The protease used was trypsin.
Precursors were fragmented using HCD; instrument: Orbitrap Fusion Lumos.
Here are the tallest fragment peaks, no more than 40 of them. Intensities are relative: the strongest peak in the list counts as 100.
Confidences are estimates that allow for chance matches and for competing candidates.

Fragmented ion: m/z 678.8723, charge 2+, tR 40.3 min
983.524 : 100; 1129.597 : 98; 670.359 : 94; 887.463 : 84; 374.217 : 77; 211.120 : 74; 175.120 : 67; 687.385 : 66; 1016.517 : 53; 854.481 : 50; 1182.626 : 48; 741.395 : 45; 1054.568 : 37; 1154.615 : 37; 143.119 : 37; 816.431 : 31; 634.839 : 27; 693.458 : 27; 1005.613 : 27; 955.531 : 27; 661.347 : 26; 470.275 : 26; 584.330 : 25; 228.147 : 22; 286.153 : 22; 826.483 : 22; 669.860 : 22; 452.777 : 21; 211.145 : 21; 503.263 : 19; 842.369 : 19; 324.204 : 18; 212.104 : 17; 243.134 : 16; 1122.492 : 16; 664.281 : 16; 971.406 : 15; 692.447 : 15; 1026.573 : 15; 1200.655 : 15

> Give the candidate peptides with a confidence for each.
ARLEAEALEAQR
Match confidence: high, 99%
Alternatives: none in contention

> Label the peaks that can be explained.
983.524,b9
1129.597,y10
670.359,b6
887.463,y8
374.217,y3
211.120,b2-NH3
175.120,y1
687.385,y6
1016.517,y9
854.481,b8
1182.626,b11
741.395,b7
1054.568,b10
816.431,y7
634.839,y11-NH3 2+
955.531,a9
470.275,b4
228.147,b2
286.153,y2-NH3
826.483,a8
669.860,prec-H2O 2+
503.263,y4
324.204,b3-NH3
243.134,internal LE
1026.573,a10